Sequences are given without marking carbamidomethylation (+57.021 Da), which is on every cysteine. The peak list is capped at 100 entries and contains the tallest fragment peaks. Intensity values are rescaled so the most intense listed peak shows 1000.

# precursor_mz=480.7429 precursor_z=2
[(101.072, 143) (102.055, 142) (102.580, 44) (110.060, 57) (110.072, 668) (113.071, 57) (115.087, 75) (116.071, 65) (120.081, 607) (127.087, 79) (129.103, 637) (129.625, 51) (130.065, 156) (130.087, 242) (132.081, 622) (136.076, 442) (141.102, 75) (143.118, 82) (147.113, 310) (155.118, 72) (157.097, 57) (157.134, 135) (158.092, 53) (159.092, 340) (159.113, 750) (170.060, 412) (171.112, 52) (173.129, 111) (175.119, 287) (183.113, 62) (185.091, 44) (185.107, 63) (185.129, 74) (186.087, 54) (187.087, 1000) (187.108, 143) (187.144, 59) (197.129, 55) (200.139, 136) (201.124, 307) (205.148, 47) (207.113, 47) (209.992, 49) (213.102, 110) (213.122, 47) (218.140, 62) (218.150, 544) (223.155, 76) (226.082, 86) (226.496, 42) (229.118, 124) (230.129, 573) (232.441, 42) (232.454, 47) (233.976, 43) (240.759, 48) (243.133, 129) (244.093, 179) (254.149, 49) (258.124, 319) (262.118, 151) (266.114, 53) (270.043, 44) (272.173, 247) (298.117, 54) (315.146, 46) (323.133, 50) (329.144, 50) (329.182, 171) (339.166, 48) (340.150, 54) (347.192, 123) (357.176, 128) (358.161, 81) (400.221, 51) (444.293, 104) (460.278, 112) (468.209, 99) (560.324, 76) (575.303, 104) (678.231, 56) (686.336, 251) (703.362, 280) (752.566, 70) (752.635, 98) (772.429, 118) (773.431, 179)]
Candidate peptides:
  AWQDLEAK, very high
Modifications: none; Stretches of unproven order: A1-W2
Annotation:
101.07 → Imm-Q
102.06 → Imm-E
129.10 → y1-H2O
130.09 → y1-NH3
147.11 → y1
159.09 → Imm-W
200.14 → y2-H2O
201.12 → y2-NH3
218.15 → y2
230.13 → a2
258.12 → b2
329.18 → y3-H2O
340.15 → internal DLE-H2O
347.19 → y3
357.18 → internal QDL
358.16 → internal DLE
460.28 → y4
575.30 → y5
686.34 → y6-NH3
703.36 → y6

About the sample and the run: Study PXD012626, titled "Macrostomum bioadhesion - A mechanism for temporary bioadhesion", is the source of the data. Biological source: Macrostomum lignano. Sample details: strain: DV1. Digest: trypsin. MS2 spectra: HCD, acquired on Q Exactive.